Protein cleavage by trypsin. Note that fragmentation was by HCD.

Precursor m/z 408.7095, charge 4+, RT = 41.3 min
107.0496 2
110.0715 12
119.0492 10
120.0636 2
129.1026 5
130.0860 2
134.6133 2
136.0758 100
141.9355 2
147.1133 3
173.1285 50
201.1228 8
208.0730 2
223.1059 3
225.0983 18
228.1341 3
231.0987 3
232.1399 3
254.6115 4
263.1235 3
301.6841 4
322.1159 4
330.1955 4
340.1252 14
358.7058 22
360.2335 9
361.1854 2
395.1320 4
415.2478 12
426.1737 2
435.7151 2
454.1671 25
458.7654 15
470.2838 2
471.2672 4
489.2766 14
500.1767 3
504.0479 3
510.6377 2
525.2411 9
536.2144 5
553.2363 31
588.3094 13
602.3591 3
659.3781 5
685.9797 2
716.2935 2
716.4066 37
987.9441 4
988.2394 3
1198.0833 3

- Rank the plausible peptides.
  SHDNVYSLGGLEGRK, probability 99%

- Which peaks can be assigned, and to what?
  immonium H 110.0715
y1-H2O 129.1026
y1-NH3 130.0860
immonium Y 136.0758
y1 147.1133
int SL-CO 173.1285
int SL 201.1228
b2 225.0983
int LGG 228.1341
y5 2+ 301.6841
b3-H2O 322.1159
y6 2+ 330.1955
b3 340.1252
y7 2+ 358.7058
y3 360.2335
y8 2+ 415.2478
a4 426.1737
b4 454.1671
y9 2+ 458.7654
y4-H2O 471.2672
y4 489.2766
a5 525.2411
b5-NH3 536.2144
b5 553.2363
y5 602.3591
y6 659.3781
b6 716.2935
y7 716.4066

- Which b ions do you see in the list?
  b2, b3, b4, b5 and b6.

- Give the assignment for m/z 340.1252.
  m/z 340.1252 is assigned as b3, that is, the first 3 residues (SHD), charge 1+.